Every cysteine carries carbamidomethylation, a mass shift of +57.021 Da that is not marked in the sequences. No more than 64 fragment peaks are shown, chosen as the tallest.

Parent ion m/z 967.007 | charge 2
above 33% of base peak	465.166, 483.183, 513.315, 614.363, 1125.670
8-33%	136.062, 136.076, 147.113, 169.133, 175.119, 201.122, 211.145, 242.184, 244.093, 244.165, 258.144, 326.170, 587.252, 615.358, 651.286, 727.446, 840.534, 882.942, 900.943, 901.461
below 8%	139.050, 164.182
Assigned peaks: {"175.119": "y1", "513.315": "y4", "614.363": "y5", "727.446": "y6", "840.534": "y7", "1125.670": "y10", "483.183": "b5", "211.145": "int PI", "244.093": "int DQ", "326.170": "int PVE"}
First choice: (pyro)-QADQGPVEGEVILTPIQR [high, 90%]
PTMs: cyclisation to pyroglutamate on the N-terminus; Theoretical neutral mass: 1931.9953 Da; Matched intensity: 56%; Bond coverage: 7 of 17; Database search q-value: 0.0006; Measured neutral mass: 1931.999 Da

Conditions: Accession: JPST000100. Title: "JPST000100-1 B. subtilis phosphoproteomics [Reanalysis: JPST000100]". Derived from Bacillus subtilis. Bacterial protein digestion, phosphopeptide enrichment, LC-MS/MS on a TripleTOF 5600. Proteins were cut into peptides with trypsin. Which instrument? TripleTOF 5600.